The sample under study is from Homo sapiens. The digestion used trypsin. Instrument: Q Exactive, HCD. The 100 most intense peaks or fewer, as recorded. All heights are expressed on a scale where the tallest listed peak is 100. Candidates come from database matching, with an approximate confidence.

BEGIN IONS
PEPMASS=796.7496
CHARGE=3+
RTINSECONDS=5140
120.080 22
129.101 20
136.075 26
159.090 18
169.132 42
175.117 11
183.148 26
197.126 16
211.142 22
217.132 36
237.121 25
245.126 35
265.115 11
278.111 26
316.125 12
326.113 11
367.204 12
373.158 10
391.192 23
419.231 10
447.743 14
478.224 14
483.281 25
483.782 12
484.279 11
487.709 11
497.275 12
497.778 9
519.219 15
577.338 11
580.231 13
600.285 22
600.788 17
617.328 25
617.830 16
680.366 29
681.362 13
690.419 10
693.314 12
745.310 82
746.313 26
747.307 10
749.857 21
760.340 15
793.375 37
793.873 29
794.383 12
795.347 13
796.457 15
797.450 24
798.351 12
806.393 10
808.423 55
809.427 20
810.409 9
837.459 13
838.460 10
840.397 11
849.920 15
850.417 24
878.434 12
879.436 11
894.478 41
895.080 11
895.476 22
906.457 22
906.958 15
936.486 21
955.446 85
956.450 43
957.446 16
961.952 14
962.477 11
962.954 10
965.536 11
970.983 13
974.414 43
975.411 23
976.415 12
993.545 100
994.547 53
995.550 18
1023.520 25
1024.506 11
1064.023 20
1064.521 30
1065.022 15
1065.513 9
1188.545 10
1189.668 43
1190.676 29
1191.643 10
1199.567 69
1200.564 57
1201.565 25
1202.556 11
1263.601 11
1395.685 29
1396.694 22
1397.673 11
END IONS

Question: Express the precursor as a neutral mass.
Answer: The neutral mass is 2387.227 Da, from (m/z − 1.00728) × 3.

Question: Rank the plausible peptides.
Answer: AVVHGILM[Oxidation]GVPVPFPIPEPDGCK (very strong)

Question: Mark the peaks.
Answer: 120.080 F immonium, 129.101 y1-H2O, 316.125 y6-NH3^2, 373.158 y7^2, 419.231 b8^2, 447.743 b9^2, 478.224 y9^2, 497.275 b10^2, 497.778 b10^2 isotope, 519.219 y5, 577.338 b6, 600.285 y11^2, 600.788 y11^2 isotope, 690.419 b7, 745.310 y7, 746.313 y7 isotope, 837.459 b8, 838.460 b8 isotope, 840.397 y8-H2O, 849.920 y16^2, 850.417 y16^2 isotope, 894.478 b9, 895.476 b9 isotope, 906.457 y17^2, 906.958 y17^2 isotope, 955.446 y9, 956.450 y9 isotope, 957.446 y9 2nd isotope, 993.545 b10, 994.547 b10 isotope, 995.550 b10 2nd isotope, 1189.668 b12, 1190.676 b12 isotope, 1199.567 y11, 1200.564 y11 isotope, 1201.565 y11 2nd isotope, 1395.685 y13, 1396.694 y13 isotope

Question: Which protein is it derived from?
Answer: NPC intracellular cholesterol transporter 2 (NPC2, P61916), residues 72 to 94.

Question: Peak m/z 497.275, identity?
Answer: Ion: b10^2. m/z: 497.275. Corresponds to the first 10 residues (AVVHGILMGV), charge 2+.

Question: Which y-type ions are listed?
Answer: y5, y7, y9, y11, y13, y16 and y17.

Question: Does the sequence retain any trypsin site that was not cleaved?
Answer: No.